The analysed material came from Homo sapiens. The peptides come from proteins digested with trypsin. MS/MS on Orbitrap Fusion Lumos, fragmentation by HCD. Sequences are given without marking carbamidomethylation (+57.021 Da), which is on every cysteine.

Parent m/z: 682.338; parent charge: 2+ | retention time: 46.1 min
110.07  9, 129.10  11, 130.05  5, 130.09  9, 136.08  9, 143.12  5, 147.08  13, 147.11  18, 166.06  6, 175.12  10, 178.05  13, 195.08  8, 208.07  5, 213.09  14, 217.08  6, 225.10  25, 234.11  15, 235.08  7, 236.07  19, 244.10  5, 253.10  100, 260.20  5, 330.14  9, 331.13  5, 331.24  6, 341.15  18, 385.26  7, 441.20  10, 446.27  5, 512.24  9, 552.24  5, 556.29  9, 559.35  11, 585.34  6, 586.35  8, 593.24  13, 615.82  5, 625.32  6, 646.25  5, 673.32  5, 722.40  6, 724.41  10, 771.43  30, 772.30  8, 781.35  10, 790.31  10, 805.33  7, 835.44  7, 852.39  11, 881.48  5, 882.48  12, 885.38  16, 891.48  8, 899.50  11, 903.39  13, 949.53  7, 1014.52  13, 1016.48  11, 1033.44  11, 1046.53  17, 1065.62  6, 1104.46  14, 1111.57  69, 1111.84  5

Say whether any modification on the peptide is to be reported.
Negative.

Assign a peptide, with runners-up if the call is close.
DHPDQPDLDAIK
Certainty: almost certain, 99%
Other contenders: none

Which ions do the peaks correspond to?
253.10,b2+
1111.57,y10+
771.43,y7+
225.10,a2+
341.15,PDQ internal
147.11,y1+
213.09,PD internal
1104.46,b10+
593.24,b5+
1014.52,y9+
882.48,y8-NH3+
1033.44,b9+
559.35,y5+
129.10,y1-H2O+
899.50,y8+
441.20,PDLD internal
556.29,y10++
110.07,immonium H
130.09,y1-NH3+
512.24,PDLDA internal
235.08,b2-H2O+
805.33,b7+
331.24,y3+
625.32,PDLDAI internal
260.20,y2+
881.48,y8-H2O+
244.10,DQ internal
673.32,precursor-H2O++
446.27,y4+
615.82,y11-H2O++

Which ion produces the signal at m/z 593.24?
It is b5+ at m/z 593.24: the first 5 residues (DHPDQ), charge 1+.

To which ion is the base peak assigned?
Peak at m/z 253.10, assigned b2+: the first 2 residues (DH), charge 1+.

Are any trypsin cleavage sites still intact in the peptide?
No, none.

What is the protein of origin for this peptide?
CUGBP Elav-like family member 1 (CELF1, Q92879), residues 6 to 17.